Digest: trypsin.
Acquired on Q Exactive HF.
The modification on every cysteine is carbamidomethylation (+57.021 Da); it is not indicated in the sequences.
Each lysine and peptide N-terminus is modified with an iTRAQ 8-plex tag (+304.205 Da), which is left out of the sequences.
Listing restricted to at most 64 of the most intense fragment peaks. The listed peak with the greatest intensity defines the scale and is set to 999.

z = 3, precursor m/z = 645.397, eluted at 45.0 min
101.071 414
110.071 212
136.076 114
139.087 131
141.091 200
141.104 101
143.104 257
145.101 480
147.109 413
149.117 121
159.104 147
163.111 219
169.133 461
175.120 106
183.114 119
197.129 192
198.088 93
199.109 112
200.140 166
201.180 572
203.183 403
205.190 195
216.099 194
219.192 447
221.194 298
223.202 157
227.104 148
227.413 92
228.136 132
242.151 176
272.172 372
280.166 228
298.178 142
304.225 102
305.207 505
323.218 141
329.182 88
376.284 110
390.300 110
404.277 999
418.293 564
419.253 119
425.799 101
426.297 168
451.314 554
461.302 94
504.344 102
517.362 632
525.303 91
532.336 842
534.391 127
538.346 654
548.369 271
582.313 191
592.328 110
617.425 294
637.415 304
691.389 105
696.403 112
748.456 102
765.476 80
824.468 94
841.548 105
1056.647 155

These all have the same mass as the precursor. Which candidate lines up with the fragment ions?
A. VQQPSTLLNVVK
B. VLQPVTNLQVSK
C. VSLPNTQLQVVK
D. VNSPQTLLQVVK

B, which is VLQPVTNLQVSK.

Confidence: 99%
Peak labels: y(1) (451.314) | y(2) (538.346) | y(3) (637.415) | y(4) (765.476) | b(1) (404.277) | b(2) (517.362) | b(5) (841.548) | b(7) (1056.647) | y(4)-NH3 (748.456) | a(1) (376.284) | a(3) (617.425) | internal-TNL (329.182) | internal-PVTNL (525.303) | immonium Q (101.071)